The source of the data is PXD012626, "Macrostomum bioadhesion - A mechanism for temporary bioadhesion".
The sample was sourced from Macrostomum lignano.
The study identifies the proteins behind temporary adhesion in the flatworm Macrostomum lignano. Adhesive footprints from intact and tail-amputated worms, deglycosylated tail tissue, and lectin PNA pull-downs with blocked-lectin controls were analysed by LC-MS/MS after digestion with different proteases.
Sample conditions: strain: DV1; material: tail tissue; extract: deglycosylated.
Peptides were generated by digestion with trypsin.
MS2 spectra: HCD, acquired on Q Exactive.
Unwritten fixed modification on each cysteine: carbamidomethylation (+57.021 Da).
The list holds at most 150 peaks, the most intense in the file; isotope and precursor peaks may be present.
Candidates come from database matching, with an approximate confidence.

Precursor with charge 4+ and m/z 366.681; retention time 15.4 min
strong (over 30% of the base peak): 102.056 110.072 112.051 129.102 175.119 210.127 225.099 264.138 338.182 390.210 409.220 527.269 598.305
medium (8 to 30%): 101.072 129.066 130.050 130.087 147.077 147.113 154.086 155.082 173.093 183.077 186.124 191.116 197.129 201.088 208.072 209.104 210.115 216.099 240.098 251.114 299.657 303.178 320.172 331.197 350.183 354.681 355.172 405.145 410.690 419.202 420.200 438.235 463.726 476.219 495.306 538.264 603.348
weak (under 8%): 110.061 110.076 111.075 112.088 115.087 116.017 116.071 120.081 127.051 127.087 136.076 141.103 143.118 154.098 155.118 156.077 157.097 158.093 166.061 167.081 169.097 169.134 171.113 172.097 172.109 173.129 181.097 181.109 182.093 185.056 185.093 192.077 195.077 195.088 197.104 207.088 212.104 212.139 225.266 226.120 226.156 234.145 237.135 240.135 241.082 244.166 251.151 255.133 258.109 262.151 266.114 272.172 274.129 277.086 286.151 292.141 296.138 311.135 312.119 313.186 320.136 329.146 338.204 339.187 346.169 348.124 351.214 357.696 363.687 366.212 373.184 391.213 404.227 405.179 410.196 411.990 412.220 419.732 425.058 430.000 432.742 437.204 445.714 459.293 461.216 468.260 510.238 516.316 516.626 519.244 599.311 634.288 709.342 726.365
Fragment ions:
- 175.119: y1
- 303.178: y2
- 390.210: y3
- 527.269: y4
- 264.138: y4 2+
- 598.305: y5
- 299.657: y5 2+
- 726.365: y6
- 363.687: y6 2+
- 463.726: y8 2+
- 225.099: b2
- 338.182: b3
- 409.220: b4
- 538.264: b5
- 158.093: y1-NH3
- 286.151: y2-NH3
- 373.184: y3-NH3
- 510.238: y4-NH3
- 255.133: y4-H2O 2+
- 709.342: y6-NH3
- 354.681: y6-H2O 2+
- 355.172: y6-NH3 2+
- 419.202: y7-H2O 2+
- 519.244: y9-H2O 2+
- 207.088: b2-H2O
- 320.172: b3-H2O
- 197.104: a2
- 173.093: internal AE-CO
- 181.109: internal AH-CO
- 183.077: internal AE-H2O
- 201.088: internal AE
- 209.104: internal AH
- 216.099: internal SQ
- 240.098: internal EQ-H2O
- 251.151: internal HL
- 258.109: internal EQ
- 296.138: internal AHS
- 311.135: internal AEQ-H2O
- 329.146: internal AEQ
- 101.072: immonium Q
- 102.056: immonium E
- 110.072: immonium H
- 112.088: immonium R-NH3
- 111.075: immonium H isotope
- 339.187: b3 isotope
- 391.213: y3 isotope
- 599.311: y5 isotope
Suggested sequence: SHLAEAEQAHSQR, secure
Modifications: none
Molecular formula: C59H94N22O22
Monoisotopic mass: 1462.6913 Da
Explained intensity: 57%
Precursor neutral mass: 1462.695 Da